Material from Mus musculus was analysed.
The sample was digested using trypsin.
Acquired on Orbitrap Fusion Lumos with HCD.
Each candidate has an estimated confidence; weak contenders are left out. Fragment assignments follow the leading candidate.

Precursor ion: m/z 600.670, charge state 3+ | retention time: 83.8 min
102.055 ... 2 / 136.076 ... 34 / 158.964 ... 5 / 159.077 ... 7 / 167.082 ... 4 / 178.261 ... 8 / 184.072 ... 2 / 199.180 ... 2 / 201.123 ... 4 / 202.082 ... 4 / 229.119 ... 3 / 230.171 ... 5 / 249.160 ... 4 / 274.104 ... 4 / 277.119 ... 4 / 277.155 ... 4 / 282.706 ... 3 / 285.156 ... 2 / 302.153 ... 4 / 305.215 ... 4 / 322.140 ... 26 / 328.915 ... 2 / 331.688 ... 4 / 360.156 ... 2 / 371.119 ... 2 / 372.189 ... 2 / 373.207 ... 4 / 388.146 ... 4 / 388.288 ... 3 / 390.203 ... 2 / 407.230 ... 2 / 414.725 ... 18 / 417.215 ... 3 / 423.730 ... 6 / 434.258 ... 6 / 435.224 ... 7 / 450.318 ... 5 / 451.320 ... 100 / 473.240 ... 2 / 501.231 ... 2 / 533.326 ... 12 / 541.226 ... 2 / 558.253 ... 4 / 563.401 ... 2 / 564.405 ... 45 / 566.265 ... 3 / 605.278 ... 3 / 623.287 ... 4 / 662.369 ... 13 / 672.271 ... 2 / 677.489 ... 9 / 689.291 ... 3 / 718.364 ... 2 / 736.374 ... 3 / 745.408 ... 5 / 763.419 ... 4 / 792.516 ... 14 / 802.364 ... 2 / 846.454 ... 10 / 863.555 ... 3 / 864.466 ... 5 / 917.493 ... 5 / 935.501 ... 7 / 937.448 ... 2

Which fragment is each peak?
ion	m/z
y1	451.320
y2	564.405
y2^2+	282.706
y3	677.489
y4	792.516
y5	863.555
b2	159.077
b3	322.140
b4	435.224
b5	566.265
b6	623.287
b7	736.374
b9	937.448
b4-18	417.215
b6-18	605.278
b7-18	718.364
a4	407.230
int(NS-18)	184.072
int(DL-28)	201.123
int(NS)	202.082
int(DL)	229.119
int(YL-28)	249.160
int(SAD)	274.104
int(YL)	277.155
int(GLN)	285.156
int(LMG)	302.153
int(GLNS)	372.189
int(NSAD)	388.146
immonium Y	136.076
whole tag	305.215

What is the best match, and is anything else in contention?
SAYLMGLNSADLLK[TMTpro] (0.99)